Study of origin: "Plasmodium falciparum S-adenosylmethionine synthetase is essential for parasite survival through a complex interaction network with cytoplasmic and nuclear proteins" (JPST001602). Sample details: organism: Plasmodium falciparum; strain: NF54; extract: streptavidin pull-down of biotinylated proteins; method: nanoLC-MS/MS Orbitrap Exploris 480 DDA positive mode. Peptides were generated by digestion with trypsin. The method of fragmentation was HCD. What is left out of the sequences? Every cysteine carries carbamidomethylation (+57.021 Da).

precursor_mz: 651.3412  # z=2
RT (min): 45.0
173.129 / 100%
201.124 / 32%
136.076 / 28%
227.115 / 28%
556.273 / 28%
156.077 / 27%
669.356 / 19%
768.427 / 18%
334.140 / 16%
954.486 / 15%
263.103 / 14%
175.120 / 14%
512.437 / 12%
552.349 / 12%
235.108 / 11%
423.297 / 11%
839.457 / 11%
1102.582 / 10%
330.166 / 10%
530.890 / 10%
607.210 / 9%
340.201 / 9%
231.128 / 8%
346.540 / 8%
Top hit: SLFDAVISEIAH
How sure: firm
Lower-ranked matches: nothing close
Modified residues: none; Elemental formula: C59H92N14O19; Calculated monoisotopic mass: 1300.6663 Da; Mass error: +1.2 ppm; Intensity explained: 73%; Backbone bonds with an ion: 9 of 11; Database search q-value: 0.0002; Observed mass: 1300.668 Da
Peak identities: 156.077 (y1), 227.115 (y2), 340.201 (y3), 556.273 (y5), 669.356 (y6), 768.427 (y7), 839.457 (y8), 954.486 (y9), 201.124 (b2), 173.129 (a2), 235.108 (int. FD-28), 263.103 (int. FD), 330.166 (int. ISE), 334.140 (int. FDA)